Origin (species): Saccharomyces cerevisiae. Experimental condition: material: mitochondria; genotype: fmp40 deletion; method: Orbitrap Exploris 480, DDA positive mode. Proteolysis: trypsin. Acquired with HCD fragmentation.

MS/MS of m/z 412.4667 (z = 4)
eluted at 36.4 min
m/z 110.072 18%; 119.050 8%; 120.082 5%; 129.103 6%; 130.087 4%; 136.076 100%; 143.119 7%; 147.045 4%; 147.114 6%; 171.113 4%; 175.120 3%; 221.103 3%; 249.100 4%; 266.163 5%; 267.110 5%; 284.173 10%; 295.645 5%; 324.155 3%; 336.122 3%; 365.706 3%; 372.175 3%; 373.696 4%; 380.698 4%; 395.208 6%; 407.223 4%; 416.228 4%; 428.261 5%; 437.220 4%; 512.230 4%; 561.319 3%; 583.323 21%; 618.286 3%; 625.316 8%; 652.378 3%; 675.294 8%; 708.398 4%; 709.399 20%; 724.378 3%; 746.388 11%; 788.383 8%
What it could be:
- YAHM(+15.99)VGLLYGIEHK: probable, 90%
Calculated monoisotopic mass: 1645.8286 Da
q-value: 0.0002
Protein's organism: Saccharomyces cerevisiae
Peaks accounted for: 147.114 -> y1 | 284.173 -> y2 | 583.323 -> y5 | 746.388 -> y6 | 373.696 -> y6²⁺ | 675.294 -> b6 | 788.383 -> b7 | 129.103 -> y1-H2O | 130.087 -> y1-NH3 | 266.163 -> y2-H2O | 395.208 -> y3-H2O | 724.378 -> b7-CH4SO | 143.119 -> internal-GL-CO | 171.113 -> internal-GL | 249.100 -> internal-EH-H2O | 267.110 -> internal-EH | 437.220 -> internal-GIEH | 110.072 -> H immonium | 136.076 -> Y immonium